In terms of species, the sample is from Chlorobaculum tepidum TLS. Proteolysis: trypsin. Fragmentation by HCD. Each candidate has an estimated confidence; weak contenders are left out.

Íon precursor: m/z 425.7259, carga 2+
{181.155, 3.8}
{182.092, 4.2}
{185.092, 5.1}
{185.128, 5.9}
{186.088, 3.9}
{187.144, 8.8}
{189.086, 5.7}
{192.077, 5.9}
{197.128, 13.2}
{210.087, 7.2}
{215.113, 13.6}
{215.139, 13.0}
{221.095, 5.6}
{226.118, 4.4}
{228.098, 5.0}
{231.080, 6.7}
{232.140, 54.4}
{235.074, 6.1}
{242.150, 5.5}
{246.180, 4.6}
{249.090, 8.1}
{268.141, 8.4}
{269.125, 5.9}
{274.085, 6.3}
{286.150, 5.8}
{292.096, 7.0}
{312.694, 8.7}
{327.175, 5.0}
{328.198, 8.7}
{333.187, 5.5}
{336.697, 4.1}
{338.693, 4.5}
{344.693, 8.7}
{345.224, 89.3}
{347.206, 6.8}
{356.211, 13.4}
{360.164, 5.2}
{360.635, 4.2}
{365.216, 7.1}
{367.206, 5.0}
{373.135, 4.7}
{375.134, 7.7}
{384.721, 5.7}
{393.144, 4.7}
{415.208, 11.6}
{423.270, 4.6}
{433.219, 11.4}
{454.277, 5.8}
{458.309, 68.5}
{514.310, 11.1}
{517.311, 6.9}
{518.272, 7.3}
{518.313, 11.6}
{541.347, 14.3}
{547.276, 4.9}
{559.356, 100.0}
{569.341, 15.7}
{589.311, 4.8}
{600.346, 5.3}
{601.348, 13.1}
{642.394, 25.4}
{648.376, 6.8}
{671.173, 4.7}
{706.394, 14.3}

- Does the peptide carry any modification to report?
  Yep: oxidation on M3.

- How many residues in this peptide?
  8 amino acid residues.

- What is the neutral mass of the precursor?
  The expression (m/z − 1.00728) × 2 evaluates to 849.437 Da.

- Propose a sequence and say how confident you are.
  GSM[+15.9949]TLLGR
Certainty: 99%
Could also be: none

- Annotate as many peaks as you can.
  187.144 → internal-TL-CO
197.128 → internal-TL-H2O
215.113 → y2-NH3
215.139 → internal-TL
221.095 → internal-M[+15.9949]T-CO
228.098 → b3-CH4SO
231.080 → internal-M[+15.9949]T-H2O
232.140 → y2
235.074 → internal-SM[+15.9949]
249.090 → internal-M[+15.9949]T
274.085 → b3-H2O
292.096 → b3
328.198 → y3-NH3
344.693 → y6-H2O++
345.224 → y3
375.134 → b4-H2O
393.144 → b4
458.309 → y4
541.347 → y5-H2O
559.356 → y5
642.394 → y6-CH4SO
706.394 → y6

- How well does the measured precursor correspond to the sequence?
  Using the theoretical m/z of 425.7262, one obtains an error of -0.7 ppm.

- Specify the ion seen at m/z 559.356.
  You are looking at y5 at m/z 559.356, which corresponds to the last 5 residues (TLLGR), charge 1+.